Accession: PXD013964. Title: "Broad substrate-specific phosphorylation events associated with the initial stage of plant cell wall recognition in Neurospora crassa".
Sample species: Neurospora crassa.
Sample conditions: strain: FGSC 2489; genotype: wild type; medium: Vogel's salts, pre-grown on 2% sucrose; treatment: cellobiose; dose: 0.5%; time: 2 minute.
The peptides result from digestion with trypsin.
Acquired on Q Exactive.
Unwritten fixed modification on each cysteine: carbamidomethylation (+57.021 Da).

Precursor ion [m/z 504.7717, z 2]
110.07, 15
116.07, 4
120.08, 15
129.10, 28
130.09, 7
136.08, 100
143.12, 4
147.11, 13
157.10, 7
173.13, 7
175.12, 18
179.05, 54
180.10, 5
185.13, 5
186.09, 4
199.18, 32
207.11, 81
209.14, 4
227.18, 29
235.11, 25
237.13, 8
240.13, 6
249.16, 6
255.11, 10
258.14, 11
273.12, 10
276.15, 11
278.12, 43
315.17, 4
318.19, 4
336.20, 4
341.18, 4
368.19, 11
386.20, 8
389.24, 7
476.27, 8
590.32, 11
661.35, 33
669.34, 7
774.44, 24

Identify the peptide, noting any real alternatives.
AYIANSIEK
Match confidence: 99%

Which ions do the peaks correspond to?
147.11	y1+
276.15	y2+
389.24	y3+
476.27	y4+
590.32	y5+
661.35	y6+
774.44	y7+
235.11	b2+
129.10	y1-H2O+
130.09	y1-NH3+
258.14	y2-H2O+
207.11	a2+
185.13	IA internal
186.09	AN internal
255.11	ANS-H2O internal
273.12	ANS internal
315.17	NSI internal
386.20	IANS internal
136.08	imm(Y)

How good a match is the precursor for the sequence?
That is an error of +0.1 ppm, since the calculated m/z is 504.7717.